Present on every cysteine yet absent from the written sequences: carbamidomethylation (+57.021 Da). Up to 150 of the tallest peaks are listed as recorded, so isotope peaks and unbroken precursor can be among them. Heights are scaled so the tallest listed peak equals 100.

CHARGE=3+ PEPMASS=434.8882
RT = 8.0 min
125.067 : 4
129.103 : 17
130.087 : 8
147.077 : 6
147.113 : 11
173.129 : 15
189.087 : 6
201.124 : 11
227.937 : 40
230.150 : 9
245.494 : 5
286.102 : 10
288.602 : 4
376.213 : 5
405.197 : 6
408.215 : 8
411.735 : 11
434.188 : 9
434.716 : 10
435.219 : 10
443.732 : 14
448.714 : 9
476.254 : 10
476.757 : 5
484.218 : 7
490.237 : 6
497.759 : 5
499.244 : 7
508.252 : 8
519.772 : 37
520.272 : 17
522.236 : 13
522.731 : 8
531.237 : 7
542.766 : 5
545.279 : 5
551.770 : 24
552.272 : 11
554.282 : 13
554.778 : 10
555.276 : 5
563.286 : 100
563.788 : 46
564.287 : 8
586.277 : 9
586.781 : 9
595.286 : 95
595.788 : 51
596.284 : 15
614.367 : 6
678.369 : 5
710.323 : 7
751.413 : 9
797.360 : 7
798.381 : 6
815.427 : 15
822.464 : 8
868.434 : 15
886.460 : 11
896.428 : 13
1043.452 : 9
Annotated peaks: 147.113: y1 +K; 815.427: y6; 408.215: y6^2; 886.460: y7 +A; 443.732: y7^2; 508.252: y8^2 +E; 551.770: y9^2 +S; 595.286: y10^2 +S; 201.124: b2 +IS; 129.103: y1-18; 130.087: y1-17; 230.150: y2-64; 614.367: y5-64; 376.213: y6-64^2; 822.464: y7-64; 411.735: y7-64^2; 476.254: y8-64^2; 519.772: y9-64^2; 542.766: y9-18^2; 563.286: y10-64^2; 586.277: y10-18^2; 173.129: a2; 476.757: y8-64^2+i; 520.272: y9-64^2+i; 552.272: y9^2+i; 563.788: y10-64^2+i; 564.287: y10-64^2+2i; 586.781: y10-18^2+i; 595.788: y10^2+i; 596.284: y10^2+2i
Best hit: ISSEAHREVM[Oxidation]K
Posterior probability: 99%
Molecular formula: C53H91N17O19S
Error: +2.3 ppm
Share of listed intensity explained: 69%
Bonds covered: 6 of 10
Measured neutral mass: 1301.643 Da
Order taken from the database: H6-M10

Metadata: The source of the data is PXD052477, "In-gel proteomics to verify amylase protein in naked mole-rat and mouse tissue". Species listed for the study: Mus musculus and Heterocephalus glaber. The sample: extract: in-gel tryptic digest. Protease for the digest: trypsin. Instrument: Orbitrap Exploris 480; fragmentation: HCD.